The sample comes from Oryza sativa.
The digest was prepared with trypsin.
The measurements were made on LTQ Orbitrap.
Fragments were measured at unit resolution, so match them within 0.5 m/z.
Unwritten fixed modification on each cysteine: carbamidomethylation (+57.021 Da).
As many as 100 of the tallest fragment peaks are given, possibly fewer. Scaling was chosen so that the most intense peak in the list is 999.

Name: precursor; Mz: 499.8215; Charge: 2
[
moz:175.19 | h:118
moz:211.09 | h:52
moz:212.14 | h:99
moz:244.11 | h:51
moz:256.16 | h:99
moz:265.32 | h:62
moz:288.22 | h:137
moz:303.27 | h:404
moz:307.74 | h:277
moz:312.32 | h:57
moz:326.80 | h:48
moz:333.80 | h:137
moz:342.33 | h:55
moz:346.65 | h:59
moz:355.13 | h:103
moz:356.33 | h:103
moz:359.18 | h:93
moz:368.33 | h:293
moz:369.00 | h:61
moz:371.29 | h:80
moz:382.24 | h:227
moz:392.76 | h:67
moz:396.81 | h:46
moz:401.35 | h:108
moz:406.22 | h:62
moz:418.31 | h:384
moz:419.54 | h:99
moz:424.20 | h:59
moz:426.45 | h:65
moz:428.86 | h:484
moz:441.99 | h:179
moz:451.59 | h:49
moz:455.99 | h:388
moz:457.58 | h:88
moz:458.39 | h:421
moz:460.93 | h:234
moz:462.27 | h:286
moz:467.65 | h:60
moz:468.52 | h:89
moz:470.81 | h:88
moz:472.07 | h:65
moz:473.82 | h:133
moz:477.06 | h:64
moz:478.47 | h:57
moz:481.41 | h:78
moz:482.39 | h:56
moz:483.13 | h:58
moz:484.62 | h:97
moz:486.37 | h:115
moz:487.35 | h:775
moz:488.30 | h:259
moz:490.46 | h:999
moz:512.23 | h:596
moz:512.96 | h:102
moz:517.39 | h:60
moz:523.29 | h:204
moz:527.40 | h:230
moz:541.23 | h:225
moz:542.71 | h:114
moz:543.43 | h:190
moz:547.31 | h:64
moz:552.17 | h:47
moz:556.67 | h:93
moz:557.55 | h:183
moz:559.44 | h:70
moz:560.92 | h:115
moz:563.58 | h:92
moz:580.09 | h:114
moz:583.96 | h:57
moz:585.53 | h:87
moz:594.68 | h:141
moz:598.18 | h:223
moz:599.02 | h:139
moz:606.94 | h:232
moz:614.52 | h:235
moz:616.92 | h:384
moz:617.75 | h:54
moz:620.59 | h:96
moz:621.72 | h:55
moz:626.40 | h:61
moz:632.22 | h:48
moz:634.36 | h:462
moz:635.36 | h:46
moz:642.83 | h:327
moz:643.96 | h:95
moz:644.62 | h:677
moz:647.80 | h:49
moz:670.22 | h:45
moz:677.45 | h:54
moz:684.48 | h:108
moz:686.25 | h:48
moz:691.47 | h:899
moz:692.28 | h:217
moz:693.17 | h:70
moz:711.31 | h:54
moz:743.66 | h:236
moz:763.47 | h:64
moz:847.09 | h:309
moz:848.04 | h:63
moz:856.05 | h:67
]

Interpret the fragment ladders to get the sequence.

The precursor at m/z 499.8215, charge 2+, has a neutral mass of 997.628 Da.

With water plus a proton (19.018) as the starting point, the y ladder from the C-terminus reads:
y1 175.19: +156.17 = R
y2 288.22: +113.03 = L/I
y3 401.35: +113.13 = L/I
y4 458.39: +57.04 = G
y5 557.55: +99.16 = V
y6 644.62: +87.07 = S
y7 743.66: +99.04 = V
Remaining mass between the last y ion and MH+: 254.98 = a gap, perhaps R + V

That gives (254.98 Da)VSVGLLR; these steps do not settle the rest. L is written for L/I.

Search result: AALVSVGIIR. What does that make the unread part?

254.98: AAL, 255.158 by calculation
Calculated mass 997.628 Da; observed 997.628 Da.

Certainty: 99%
Identified fragments: y1 (175.19); b3 (256.16); y2 (288.22); y3 (401.35); y8^2 (428.86); y4 (458.39); y5 (557.55); y6 (644.62); y7 (743.66)